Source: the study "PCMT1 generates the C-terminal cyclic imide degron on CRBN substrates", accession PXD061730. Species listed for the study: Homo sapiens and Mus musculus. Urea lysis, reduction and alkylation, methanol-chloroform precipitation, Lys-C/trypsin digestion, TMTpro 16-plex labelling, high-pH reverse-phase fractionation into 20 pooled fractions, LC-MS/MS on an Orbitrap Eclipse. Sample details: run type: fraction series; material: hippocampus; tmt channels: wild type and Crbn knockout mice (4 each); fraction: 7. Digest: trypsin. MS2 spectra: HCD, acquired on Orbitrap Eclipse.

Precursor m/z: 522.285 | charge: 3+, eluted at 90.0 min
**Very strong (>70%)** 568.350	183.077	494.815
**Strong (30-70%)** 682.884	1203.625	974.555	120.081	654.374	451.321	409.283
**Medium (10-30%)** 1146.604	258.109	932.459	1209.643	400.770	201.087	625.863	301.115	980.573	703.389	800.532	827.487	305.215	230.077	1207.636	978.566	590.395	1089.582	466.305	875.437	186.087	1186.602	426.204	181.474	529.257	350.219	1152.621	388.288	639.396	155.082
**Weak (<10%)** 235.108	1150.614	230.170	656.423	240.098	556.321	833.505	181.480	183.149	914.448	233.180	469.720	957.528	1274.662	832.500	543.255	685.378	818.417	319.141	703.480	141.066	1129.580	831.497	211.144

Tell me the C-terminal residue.
K = lysine.

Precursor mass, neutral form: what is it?
In daltons, 1563.833, from (m/z − 1.00728) × 3.

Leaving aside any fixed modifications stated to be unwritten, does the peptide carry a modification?
Yes, it is modified: acetylation on the N-terminus and a TMTpro tag on K12.

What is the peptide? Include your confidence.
{"[Acetyl]-SAGGDFGNPLRK[TMTpro]": 0.99}

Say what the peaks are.
F immonium at 120.081 | b2-H2O at 183.077 | internal-PL-CO at 183.149 | internal-AGG at 186.087 | b2 at 201.087 | internal-PL at 211.144 | internal-GGD at 230.077 | b3-H2O at 240.098 | b3 at 258.109 | internal-AGGD at 301.115 | intact tag at 305.215 | internal-FGN at 319.141 | y4-NH3++ at 400.770 | y4++ at 409.283 | y1 at 451.321 | y5++ at 466.305 | y6++ at 494.815 | y7++ at 568.350 | y2-NH3 at 590.395 | y8++ at 625.863 | y9++ at 654.374 | y10++ at 682.884 | y3-NH3 at 703.480 | y4-NH3 at 800.532